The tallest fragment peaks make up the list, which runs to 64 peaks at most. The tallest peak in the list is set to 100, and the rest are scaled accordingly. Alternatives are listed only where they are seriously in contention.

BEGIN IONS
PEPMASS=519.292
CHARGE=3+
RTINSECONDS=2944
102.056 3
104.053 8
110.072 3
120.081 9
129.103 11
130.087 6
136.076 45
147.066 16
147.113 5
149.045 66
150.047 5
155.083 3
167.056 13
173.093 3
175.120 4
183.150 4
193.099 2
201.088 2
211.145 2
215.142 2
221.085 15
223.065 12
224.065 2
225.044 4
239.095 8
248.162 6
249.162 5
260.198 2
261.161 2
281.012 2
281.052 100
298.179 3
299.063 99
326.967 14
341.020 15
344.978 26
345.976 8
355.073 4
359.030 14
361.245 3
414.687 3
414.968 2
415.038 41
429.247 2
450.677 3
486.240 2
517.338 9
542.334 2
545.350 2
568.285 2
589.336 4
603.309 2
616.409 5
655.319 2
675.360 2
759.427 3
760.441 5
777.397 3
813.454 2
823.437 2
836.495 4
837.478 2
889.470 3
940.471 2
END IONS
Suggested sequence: KYPLSMGYVGVITK
Match confidence: high, 99%
PTMs: none
Intensity explained: 17%
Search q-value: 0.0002
Protein: Dynamin-like GTPase MGM1, mitochondrial (MGM1, P32266)
Position in protein: 403-416
Organism: Saccharomyces cerevisiae
Order not shown by the fragments: K1-S5, G10-V11
Peak assignments: 136.076 is Y immonium; 129.103 is y1-H2O; 517.338 is y5; 104.053 is M immonium; 248.162 is y2; 130.087 is y1-NH3; 147.113 is y1; 616.409 is y6; 836.495 is y8; 589.336 is b5; 777.397 is b7; 361.245 is y3; 940.471 is b8

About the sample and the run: Sample organism: Saccharomyces cerevisiae. Recorded for this sample: material: mitochondria; genotype: wild type; method: Orbitrap Exploris 480, DDA positive mode. Protein cleavage by trypsin. Fragment ions were generated by HCD.